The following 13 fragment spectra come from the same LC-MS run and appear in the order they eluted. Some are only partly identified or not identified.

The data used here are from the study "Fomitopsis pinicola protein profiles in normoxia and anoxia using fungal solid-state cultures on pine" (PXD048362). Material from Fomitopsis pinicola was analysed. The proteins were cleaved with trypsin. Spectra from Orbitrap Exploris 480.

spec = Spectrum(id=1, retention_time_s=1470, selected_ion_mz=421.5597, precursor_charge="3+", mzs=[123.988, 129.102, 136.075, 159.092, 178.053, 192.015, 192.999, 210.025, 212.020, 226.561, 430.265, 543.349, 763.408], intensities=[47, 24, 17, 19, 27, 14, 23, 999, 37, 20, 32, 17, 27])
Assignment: GAWGKPYGTVAR
Reliability: 0.60
Also possible: anything else, probability 0.40
Peak annotations: {"763.408": "y7", "136.075": "immonium Y", "159.092": "immonium W"}

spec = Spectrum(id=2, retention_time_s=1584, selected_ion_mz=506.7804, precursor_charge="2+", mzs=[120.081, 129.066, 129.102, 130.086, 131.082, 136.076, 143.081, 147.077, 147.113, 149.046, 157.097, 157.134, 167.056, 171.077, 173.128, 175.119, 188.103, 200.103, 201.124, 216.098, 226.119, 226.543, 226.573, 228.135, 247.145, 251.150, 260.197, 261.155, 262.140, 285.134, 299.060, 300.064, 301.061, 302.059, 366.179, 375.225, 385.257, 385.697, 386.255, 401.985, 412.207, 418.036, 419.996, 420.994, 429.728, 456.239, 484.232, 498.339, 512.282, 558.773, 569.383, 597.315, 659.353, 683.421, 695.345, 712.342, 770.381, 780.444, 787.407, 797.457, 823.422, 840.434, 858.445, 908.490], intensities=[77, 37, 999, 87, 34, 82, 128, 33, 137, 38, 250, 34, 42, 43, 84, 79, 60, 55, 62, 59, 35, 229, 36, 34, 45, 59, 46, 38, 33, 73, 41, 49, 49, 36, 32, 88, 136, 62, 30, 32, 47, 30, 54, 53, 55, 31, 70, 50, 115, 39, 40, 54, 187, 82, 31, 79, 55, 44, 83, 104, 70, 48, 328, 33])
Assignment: NTNNALPLR
Reliability: 0.90
Precursor mass error: +0.1 ppm
Cleavages seen: 6 of 8
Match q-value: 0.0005
Protein match: Probable beta-glucosidase G (FOMPIDRAFT_98148, S8DUK8)
Peak annotations: {"175.119": "y1 +R", "385.257": "y3 +PL", "498.339": "y4 +L", "569.383": "y5 +A", "683.421": "y6 +N", "797.457": "y7 +N", "216.098": "b2 +NT", "780.444": "y7-NH3", "188.103": "a2"}
Looks chimeric with: GVAQFHLDK, charge 2, m/z 507.77; its peaks: y1 147.113, b2 157.097, b3 228.135, y2 262.140, y3 375.225, y4 512.282, y5 659.353, y6 787.407, y7 858.445

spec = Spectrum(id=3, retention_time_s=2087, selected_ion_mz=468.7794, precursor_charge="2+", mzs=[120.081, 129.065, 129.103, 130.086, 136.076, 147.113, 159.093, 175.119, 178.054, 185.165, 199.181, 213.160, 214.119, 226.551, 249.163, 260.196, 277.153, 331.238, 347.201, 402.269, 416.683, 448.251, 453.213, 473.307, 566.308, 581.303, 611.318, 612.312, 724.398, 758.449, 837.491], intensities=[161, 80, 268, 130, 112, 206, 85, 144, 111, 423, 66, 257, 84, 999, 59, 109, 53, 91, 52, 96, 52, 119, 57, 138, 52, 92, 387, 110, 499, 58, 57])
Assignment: VLIYTATR
Reliability: 0.99
Precursor mass error: +0.2 ppm
Cleavages seen: 6 of 7
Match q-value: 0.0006
Protein match: ThuA-like domain-containing protein (FOMPIDRAFT_1135988, S8EV11)
Peak annotations: {"175.119": "y1 +R", "347.201": "y3 +AT", "448.251": "y4 +T", "611.318": "y5 +Y", "724.398": "y6 +I", "837.491": "y7 +L", "213.160": "b2 +VL", "185.165": "a2", "136.076": "immonium Y"}

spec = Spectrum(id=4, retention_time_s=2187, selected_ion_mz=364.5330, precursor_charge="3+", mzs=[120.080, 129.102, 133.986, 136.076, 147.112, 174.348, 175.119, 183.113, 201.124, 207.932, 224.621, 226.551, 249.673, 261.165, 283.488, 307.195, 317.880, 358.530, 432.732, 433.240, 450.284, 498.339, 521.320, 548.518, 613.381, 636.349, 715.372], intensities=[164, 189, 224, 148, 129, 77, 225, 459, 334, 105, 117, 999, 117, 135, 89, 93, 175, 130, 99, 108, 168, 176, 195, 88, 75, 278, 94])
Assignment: QVDLDAFKR
Reliability: 0.99
Precursor mass error: +0.1 ppm
Cleavages seen: 5 of 8
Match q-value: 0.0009
Protein match: Acyl-CoA dehydrogenase/oxidase C-terminal domain-containing protein (FOMPIDRAFT_1057572, S8EQS4)
Peak annotations: {"175.119": "y1 +R", "450.284": "y3 +FK", "521.320": "y4 +A", "261.165": "y4^2", "636.349": "y5 +D", "432.732": "y7^2 +DL", "358.530": "parent-H2O^3", "120.080": "immonium F"}

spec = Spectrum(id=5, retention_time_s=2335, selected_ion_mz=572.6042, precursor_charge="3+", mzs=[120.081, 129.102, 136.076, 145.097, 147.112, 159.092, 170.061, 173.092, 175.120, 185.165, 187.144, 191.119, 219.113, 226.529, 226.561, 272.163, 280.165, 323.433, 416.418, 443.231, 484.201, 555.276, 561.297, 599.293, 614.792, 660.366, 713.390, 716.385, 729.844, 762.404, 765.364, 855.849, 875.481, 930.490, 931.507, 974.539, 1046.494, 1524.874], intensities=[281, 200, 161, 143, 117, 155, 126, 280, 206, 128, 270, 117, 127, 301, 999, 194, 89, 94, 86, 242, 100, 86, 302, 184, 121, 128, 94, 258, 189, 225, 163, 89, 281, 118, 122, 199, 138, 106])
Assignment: WATEEVDNPDLRDR
Reliability: 0.90
Precursor mass error: -0.2 ppm
Cleavages seen: 6 of 13
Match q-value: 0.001
Peak annotations: {"175.120": "y1 +R", "280.165": "y4^2 +LRD", "443.231": "y7^2 +NPD", "614.792": "y10^2 +EVD", "729.844": "y12^2 +TE", "765.364": "y13^2 +A", "159.092": "immonium W"}

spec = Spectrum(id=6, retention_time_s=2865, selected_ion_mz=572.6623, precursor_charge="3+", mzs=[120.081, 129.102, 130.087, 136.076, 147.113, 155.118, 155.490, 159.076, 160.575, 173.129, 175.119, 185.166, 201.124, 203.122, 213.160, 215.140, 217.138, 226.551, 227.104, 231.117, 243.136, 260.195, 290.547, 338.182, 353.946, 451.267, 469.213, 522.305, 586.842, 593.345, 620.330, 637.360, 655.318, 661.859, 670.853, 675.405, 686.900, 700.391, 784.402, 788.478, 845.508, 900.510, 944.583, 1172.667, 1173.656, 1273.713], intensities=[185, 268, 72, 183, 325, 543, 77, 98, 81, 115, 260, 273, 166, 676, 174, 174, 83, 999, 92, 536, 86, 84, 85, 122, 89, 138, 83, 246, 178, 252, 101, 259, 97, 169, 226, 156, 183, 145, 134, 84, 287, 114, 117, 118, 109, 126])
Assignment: VMIVTGGNVGIGKETIK
Reliability: 0.99
Precursor mass error: -0.0 ppm
Cleavages seen: 10 of 16
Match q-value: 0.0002
Protein match: NAD-binding protein (FOMPIDRAFT_75701, S8FDM6)
Peak annotations: {"147.113": "y1 +K", "260.195": "y2 +I", "675.405": "y6", "788.478": "y7 +I", "845.508": "y8 +G", "944.583": "y9 +V", "1172.667": "y12 +GGN", "586.842": "y12^2", "1273.713": "y13 +T", "637.360": "y13^2", "686.900": "y14^2 +V", "231.117": "b2 +VM", "129.102": "y1-H2O", "130.087": "y1-NH3", "203.122": "a2"}

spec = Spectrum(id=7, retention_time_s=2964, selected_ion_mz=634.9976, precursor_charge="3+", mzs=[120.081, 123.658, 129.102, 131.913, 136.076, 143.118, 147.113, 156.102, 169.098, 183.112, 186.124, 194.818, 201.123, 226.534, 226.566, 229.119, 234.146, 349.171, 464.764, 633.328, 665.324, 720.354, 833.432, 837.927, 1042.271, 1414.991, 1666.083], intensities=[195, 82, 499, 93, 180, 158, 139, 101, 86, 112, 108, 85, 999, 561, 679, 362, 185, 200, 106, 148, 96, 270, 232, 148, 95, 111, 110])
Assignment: DIVDGKNSQILSNAVDSK
Reliability: 0.90
Precursor mass error: +0.8 ppm
Cleavages seen: 7 of 17
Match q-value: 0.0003
Peak annotations: {"147.113": "y1 +K", "234.146": "y2 +S", "349.171": "y3 +D", "633.328": "y6 +NAV", "720.354": "y7 +S", "833.432": "y8 +L", "837.927": "y16^2", "229.119": "b2 +DI", "129.102": "y1-H2O", "464.764": "y9-H2O^2", "201.123": "a2", "186.124": "int. GK"}

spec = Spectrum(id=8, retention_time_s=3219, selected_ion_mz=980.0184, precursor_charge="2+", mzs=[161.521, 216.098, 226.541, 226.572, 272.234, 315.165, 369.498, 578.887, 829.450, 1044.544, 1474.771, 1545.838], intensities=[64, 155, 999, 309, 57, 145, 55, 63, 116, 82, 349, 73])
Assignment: TNVVAPGYINTPTNSGVVR
Reliability: 0.90
Precursor mass error: +0.1 ppm
Cleavages seen: 5 of 18
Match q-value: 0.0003
Protein match: NAD-binding protein (FOMPIDRAFT_92574, S8DWG4)
Peak annotations: {"829.450": "y8", "1044.544": "y10 +NT", "1474.771": "y14", "216.098": "b2 +TN", "315.165": "b3 +V"}

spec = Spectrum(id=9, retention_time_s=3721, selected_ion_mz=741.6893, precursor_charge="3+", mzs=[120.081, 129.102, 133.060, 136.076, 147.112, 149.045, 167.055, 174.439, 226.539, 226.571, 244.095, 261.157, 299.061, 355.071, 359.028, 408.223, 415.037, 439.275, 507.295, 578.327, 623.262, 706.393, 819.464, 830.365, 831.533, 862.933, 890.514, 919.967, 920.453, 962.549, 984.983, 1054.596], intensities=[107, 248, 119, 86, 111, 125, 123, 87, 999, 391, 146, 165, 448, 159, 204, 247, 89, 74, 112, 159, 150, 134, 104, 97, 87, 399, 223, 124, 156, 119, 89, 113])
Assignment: DQGAKGDGTTDDTAALQAVFNK
Reliability: 0.90
Precursor mass error: +0.4 ppm
Cleavages seen: 10 of 21
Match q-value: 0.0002
Protein match: Rhamnogalacturonase A/B/Epimerase-like pectate lyase domain-containing protein (FOMPIDRAFT_68535, S8G7F5)
Peak annotations: {"147.112": "y1 +K", "261.157": "y2 +N", "408.223": "y3 +F", "507.295": "y4 +V", "578.327": "y5 +A", "706.393": "y6 +Q", "819.464": "y7 +L", "890.514": "y8 +A", "244.095": "b2 +DQ", "830.365": "b9", "129.102": "y1-H2O", "120.081": "immonium F"}

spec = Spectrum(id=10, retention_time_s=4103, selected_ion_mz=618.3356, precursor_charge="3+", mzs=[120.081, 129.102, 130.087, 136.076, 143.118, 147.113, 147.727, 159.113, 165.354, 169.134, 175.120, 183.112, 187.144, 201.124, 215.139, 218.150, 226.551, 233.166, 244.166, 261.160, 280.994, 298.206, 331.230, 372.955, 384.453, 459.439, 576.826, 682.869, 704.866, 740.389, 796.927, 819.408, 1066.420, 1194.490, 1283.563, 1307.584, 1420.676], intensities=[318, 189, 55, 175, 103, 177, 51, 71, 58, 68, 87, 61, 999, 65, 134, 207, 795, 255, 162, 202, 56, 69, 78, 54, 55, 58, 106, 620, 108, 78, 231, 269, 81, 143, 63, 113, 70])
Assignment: LFLDPDELPNRGPTLR
Reliability: 0.90
Precursor mass error: +0.4 ppm
Cleavages seen: 5 of 15
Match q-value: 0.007
Protein match: MMS19 nucleotide excision repair protein (FOMPIDRAFT_1142982, S8EEL9)
Peak annotations: {"175.120": "y1 +R", "576.826": "y10^2", "682.869": "y12^2 +PD", "740.389": "y13^2 +D", "796.927": "y14^2 +L", "261.160": "b2 +LF", "233.166": "a2", "120.081": "immonium F"}

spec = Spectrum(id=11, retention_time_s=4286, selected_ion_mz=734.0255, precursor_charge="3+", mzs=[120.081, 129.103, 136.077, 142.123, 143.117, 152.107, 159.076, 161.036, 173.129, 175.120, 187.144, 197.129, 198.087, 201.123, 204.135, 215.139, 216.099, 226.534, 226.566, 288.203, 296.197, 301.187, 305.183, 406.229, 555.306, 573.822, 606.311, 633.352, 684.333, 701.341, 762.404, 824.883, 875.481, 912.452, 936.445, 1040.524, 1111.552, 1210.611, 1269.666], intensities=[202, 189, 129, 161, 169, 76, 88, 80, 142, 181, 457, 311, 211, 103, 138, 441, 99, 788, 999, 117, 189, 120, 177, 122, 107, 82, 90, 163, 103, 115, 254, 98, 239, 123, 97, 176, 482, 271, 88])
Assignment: GTGLMDSTNIVAQEVESHGVR
Reliability: 0.99
Precursor mass error: -2.0 ppm
Cleavages seen: 10 of 20
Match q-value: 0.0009
Peak annotations: {"175.120": "y1 +R", "555.306": "y5", "684.333": "y6 +E", "912.452": "y8 +EV", "1040.524": "y9 +Q", "1111.552": "y10 +A", "1210.611": "y11 +V", "936.445": "y17^2", "159.076": "b2 +GT", "216.099": "b3 +G", "198.087": "b3-H2O"}

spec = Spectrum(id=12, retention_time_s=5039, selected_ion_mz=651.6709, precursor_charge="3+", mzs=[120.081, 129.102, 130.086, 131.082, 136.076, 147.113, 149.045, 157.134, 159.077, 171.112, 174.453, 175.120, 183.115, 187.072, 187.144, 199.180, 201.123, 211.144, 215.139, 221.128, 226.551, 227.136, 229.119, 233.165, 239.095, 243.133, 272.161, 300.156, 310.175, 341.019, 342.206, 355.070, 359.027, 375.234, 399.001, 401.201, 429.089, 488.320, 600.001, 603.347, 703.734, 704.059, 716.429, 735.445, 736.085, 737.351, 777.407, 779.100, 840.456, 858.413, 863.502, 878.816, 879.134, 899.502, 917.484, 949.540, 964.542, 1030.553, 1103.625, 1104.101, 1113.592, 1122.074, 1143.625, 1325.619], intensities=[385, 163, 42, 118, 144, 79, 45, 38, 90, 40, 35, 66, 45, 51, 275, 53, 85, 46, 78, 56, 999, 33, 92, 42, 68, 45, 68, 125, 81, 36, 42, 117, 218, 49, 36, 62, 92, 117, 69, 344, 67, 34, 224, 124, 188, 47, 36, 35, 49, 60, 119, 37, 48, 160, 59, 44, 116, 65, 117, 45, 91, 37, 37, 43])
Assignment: SALEVKDDMTFLDLTVR
Reliability: 0.99
Precursor mass error: -0.8 ppm
Cleavages seen: 12 of 16
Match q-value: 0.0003
Peak annotations: {"175.120": "y1 +R", "375.234": "y3 +TV", "488.320": "y4 +L", "603.347": "y5 +D", "716.429": "y6 +L", "863.502": "y7 +F", "964.542": "y8 +T", "1325.619": "y11 +DDM", "159.077": "b2 +SA", "272.161": "b3 +L", "401.201": "b4 +E", "858.413": "b8", "131.082": "a2", "120.081": "immonium F"}

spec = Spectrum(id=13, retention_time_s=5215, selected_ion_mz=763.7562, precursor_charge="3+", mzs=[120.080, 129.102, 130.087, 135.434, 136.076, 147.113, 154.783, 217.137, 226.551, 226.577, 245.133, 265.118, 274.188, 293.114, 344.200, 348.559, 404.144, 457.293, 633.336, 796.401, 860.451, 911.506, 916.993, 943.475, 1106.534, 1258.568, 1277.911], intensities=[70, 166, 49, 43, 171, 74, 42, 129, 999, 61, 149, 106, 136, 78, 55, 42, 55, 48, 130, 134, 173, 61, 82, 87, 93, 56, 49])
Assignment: MLVLLGEVGGVEEYRVIDAVK
Reliability: 0.90
Precursor mass error: +0.8 ppm
Cleavages seen: 5 of 20
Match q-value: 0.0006
Protein match: ATP citrate synthase (FOMPIDRAFT_1136654, S8F2S2)
Peak annotations: {"147.113": "y1 +K", "860.451": "y16^2", "916.993": "y17^2 +L", "245.133": "b2 +ML", "344.200": "b3 +V", "129.102": "y1-H2O", "130.087": "y1-NH3", "217.137": "a2", "136.076": "immonium Y"}
Looks chimeric with: EYEYFYPFDVR, charge 2, m/z 764.34; its peaks: y2 274.188, b2 293.114, y5 633.336, y6 796.401, y7 943.475, y8 1106.534